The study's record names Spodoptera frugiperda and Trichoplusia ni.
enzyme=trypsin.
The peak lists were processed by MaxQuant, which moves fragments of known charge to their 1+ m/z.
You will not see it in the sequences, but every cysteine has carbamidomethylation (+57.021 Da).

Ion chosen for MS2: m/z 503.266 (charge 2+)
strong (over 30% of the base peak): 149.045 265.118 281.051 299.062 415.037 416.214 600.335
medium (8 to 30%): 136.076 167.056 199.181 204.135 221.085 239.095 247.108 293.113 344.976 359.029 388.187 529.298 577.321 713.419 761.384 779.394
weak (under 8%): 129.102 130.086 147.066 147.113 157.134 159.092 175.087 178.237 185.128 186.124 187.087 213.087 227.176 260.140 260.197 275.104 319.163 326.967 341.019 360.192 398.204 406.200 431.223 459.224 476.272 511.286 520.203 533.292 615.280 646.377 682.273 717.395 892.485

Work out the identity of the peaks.
y(1)+ 147.11 | y(2)+ 204.14 | y(3)+ 319.16 | y(4)+ 416.21 | y(5)+ 529.30 | y(6)+ 600.34 | y(7)+ 713.42 | b(2)+ 293.11 | b(3)+ 406.20 | y(1)-H2O+ 129.10 | y(1)-NH3+ 130.09 | y(2)-H2O+ 186.12 | y(4)-H2O+ 398.20 | y(5)-H2O+ 511.29 | b(2)-H2O+ 275.10 | b(3)-H2O+ 388.19 | b(4)-H2O+ 459.22 | a(2)+ 265.12 | immonium Y 136.08

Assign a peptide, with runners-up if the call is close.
{"EYLALPDGK": 0.99}

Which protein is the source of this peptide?
asparaginase (LOC113503173, A0A7E5WJA0, Trichoplusia ni), residues 59 to 67.

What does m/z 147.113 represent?
The signal at m/z 147.113 corresponds to y(1)+, namely the last residue (K), charge 1+.

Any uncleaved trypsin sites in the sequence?
None.